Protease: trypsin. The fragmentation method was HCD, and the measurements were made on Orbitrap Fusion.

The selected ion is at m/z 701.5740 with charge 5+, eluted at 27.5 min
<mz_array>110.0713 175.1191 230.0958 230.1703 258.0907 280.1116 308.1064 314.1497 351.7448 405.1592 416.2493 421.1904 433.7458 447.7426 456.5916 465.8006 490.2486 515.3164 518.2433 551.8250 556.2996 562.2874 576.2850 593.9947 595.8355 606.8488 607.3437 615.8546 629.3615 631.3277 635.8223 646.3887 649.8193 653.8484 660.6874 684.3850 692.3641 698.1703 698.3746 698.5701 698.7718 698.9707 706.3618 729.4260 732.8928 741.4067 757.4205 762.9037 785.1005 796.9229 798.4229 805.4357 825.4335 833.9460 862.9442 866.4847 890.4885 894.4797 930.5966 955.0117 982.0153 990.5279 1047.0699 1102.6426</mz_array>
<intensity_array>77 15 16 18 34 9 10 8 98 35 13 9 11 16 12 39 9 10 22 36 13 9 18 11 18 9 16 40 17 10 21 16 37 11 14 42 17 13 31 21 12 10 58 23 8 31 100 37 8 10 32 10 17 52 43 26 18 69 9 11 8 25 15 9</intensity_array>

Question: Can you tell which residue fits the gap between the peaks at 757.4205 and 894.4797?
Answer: The separation is 137.0592, consistent with histidine (H) at residue mass 137.0589.

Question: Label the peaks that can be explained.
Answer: 110.0713 is immonium H, 175.1191 is y1, 230.0958 is internal-PC(cam)-CO, 230.1703 is cleaved tag, 258.0907 is internal-PC(cam), 280.1116 is internal-C(cam)F-CO, 308.1064 is internal-C(cam)F, 351.7448 is y4++, 405.1592 is internal-PC(cam)F, 416.2493 is b1, 421.1904 is internal-C(cam)FI, 447.7426 is b6++, 456.5916 is y10+++, 465.8006 is y6++, 515.3164 is b2, 518.2433 is internal-PC(cam)FI, 551.8250 is y8++, 556.2996 is y13+++, 576.2850 is b8++, 593.9947 is y14+++, 606.8488 is y9-H2O++, 607.3437 is y9-NH3++, 615.8546 is y9++, 629.3615 is b4, 631.3277 is internal-PC(cam)FII, 649.8193 is b9++, 660.6874 is y16+++, 684.3850 is y10++, 698.1703 is parent-NH3^5, 698.3746 is parent-NH3^5 isotope, 698.5701 is parent-NH3^5 2nd isotope, 698.7718 is parent-NH3^5 3rd isotope, 706.3618 is b10++, 729.4260 is a5, 732.8928 is y11-NH3++, 741.4067 is y11++, 757.4205 is b5, 762.9037 is b11++, 785.1005 is y19+++, 796.9229 is y12-NH3++, 798.4229 is b12++, 805.4357 is y12++, 825.4335 is y13-NH3++, 833.9460 is y13++, 862.9442 is b13++, 866.4847 is a6, 890.4885 is y14++, 894.4797 is b6, 930.5966 is y6, 955.0117 is y15++, 982.0153 is y16-NH3++, 990.5279 is y16++, 1047.0699 is y17++, 1102.6426 is y8

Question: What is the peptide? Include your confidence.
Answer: (tmt)-WVGGQHPC(cam)FIIAEIGQNHQGDLDVAK(tmt)R
Certainty: very high, 99%
Other candidates: none close

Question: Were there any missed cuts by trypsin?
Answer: The peptide has 1, after K26.